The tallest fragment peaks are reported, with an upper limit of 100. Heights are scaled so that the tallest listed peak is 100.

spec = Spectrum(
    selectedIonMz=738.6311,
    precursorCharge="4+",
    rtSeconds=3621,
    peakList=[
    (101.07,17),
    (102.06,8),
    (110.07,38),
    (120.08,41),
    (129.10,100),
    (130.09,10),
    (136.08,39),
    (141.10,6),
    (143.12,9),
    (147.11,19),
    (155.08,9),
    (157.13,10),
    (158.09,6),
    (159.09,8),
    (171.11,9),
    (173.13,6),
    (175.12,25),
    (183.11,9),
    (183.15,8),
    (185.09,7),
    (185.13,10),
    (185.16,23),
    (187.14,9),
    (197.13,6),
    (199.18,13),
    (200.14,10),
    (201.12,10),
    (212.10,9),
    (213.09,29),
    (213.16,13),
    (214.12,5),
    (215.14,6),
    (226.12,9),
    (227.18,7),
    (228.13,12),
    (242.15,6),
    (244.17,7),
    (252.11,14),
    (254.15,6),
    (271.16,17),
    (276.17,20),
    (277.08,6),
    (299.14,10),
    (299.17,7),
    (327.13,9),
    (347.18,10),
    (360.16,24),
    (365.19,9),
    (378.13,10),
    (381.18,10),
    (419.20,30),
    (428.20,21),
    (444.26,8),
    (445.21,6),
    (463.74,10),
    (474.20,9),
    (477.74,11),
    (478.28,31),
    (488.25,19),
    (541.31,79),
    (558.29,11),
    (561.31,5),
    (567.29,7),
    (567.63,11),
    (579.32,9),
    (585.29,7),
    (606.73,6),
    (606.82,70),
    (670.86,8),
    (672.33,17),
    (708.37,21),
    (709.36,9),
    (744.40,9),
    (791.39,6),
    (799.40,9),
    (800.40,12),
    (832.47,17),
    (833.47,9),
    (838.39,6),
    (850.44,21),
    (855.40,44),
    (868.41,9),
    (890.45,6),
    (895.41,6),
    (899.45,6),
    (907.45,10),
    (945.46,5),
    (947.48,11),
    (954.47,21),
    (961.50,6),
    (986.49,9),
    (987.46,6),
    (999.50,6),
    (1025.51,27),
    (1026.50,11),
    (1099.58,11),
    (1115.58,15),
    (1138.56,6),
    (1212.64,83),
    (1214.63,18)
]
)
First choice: HNLITEM[Oxidation]VALNPDFKPPADYKPPATR (confidence 0.99)
Modified residues: oxidation on M7 | Elemental formula: C133H207N35O39S | Theoretical neutral mass: 2950.5011 Da | Bonds covered: 20 of 25 | Precursor neutral mass: 2950.495 Da
Annotated peaks: 102.06 is Imm-E, 110.07 is Imm-H, 120.08 is Imm-F, 136.08 is Imm-Y, 143.12 is int. VA-CO, 157.13 is int. AL-CO, 158.09 is y1-NH3+, 171.11 is int. VA, 175.12 is y1+, 185.09 is int. PD-CO, 185.13 is int. AL, 187.14 is int. IT-CO, 197.13 is int. IT-H2O, 199.18 is int. LI-CO, 200.14 is int. NL-CO, 212.10 is int. NP, 213.09 is int. PD, 214.12 is y4-NH3++, 215.14 is int. IT, 227.18 is int. LI, 228.13 is int. NL, 252.11 is b2+, 271.16 is y5++, 276.17 is y2+, 277.08 is int. EM[Oxidation], 299.17 is int. ALN, 327.13 is int. NPD, 347.18 is b3-H2O+, 360.16 is int. PDF, 365.19 is b3+, 378.13 is int. TEM[Oxidation], 381.18 is int. PPAD, 419.20 is b7-H2O++, 428.20 is b7++, 444.26 is y4+, 474.20 is int. NPDF, 477.74 is b8++, 478.28 is b4+, 488.25 is int. PDFK, 541.31 is y5+, 558.29 is y10++, 561.31 is b5-H2O+, 567.29 is y15+++, 567.63 is y15+++ 13C, 579.32 is b5+, 606.82 is y11++, 670.86 is y12++, 672.33 is int. PPADYK, 708.37 is b6+, 744.40 is y13++, 832.47 is y7+, 850.44 is y15++, 855.40 is b7+, 907.45 is y16++, 947.48 is y8+, 954.47 is b8+, 1025.51 is b9+, 1115.58 is y10+, 1212.64 is y11+

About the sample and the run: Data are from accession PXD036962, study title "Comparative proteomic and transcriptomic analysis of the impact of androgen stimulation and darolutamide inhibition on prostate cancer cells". Taxon: Homo sapiens. Sample conditions: strain: VCaP; material: prostate cancer cell line. Cleavage enzyme: trypsin. Instrument and fragmentation method: Q Exactive Plus, HCD.